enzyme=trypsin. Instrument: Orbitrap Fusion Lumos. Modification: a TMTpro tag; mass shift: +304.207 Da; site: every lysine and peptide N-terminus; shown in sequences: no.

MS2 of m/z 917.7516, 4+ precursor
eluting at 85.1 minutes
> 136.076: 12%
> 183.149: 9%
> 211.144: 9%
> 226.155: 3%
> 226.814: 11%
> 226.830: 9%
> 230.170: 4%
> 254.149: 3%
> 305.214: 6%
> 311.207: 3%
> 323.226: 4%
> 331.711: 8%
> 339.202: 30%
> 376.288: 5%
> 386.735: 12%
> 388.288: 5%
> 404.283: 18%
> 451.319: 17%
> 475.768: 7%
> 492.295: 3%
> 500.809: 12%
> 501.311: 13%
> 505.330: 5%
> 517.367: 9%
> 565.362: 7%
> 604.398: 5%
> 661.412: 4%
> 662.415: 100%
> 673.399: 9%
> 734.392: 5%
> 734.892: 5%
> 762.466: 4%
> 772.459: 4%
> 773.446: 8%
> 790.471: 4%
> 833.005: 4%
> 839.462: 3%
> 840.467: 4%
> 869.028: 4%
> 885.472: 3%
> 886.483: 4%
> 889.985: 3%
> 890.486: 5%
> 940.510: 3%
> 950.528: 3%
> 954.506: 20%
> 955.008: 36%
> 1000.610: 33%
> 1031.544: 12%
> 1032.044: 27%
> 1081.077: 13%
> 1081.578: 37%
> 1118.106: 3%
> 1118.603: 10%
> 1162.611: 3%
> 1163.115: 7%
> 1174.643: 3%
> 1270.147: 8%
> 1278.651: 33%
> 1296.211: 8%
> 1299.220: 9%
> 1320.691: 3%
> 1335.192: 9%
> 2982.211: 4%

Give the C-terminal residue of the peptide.
K (lysine).

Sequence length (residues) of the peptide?
It has 29 residues.

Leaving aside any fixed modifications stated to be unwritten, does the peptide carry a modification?
None.

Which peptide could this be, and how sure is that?
VTVTGMGMVMRPITEPGVYSSGIPLQPNK
Confidence in the match: 0.99

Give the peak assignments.
mz,ion
136.076,imm Y
183.149,internal PI-CO
211.144,internal PI
254.149,internal PGV
305.214,intact tag
331.711,y3 2+
339.202,internal PLQ
376.288,a1
404.283,b1
451.319,y1
492.295,y6-NH3 2+
500.809,y6 2+
501.311,y6 2+ iso1
505.330,b2
565.362,y2
604.398,b3
662.415,y3
734.392,b11 2+
734.892,b11 2+ iso1
762.466,b5
772.459,y4-H2O
773.446,y4-NH3
790.471,y4
839.462,b13 2+
889.985,b14 2+
890.486,b14 2+ iso1
950.528,b7
954.506,b15 2+
955.008,b15 2+ iso1
1000.610,y6
1031.544,b17 2+
1032.044,b17 2+ iso1
1081.077,b18 2+
1081.578,b8
1162.611,b19 2+
1163.115,b19 2+ iso1